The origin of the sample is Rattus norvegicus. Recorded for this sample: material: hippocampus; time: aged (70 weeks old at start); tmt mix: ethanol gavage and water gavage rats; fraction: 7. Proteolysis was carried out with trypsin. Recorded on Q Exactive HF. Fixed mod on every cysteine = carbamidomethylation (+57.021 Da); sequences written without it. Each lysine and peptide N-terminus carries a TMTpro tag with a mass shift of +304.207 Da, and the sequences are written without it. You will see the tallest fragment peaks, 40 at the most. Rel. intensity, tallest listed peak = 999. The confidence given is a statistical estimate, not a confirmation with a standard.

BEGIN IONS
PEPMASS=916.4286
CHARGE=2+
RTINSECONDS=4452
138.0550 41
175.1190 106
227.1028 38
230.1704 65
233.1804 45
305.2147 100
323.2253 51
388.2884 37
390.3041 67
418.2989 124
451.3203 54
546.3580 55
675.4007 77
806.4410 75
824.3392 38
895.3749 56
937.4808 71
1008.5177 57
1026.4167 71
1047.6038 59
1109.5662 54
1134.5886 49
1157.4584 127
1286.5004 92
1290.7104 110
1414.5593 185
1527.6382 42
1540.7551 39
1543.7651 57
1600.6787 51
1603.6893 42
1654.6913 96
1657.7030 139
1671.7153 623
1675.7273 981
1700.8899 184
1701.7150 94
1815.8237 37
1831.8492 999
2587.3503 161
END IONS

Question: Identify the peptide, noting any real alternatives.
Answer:
- LQEMMATMCQER, 0.99

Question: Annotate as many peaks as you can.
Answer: 175.1190 (y1+), 824.3392 (y6+), 895.3749 (y7+), 1026.4167 (y8+), 1157.4584 (y9+), 1286.5004 (y10+), 1414.5593 (y11+), 418.2989 (b1+), 546.3580 (b2+), 675.4007 (b3+), 806.4410 (b4+), 937.4808 (b5+), 1008.5177 (b6+), 1109.5662 (b7+), 390.3041 (a1+), 1831.8492 (prec+), 305.2147 (tag ion)

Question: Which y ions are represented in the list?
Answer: y1, y6, y7, y8, y9, y10 and y11.

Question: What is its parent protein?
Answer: tRNA N6-adenosine threonylcarbamoyltransferase (Osgep, Q9WVS2), residues 269 to 280.

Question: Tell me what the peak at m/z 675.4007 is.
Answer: Ion: b3+. m/z: 675.4007. Corresponds to the first 3 residues (LQE), charge 1+.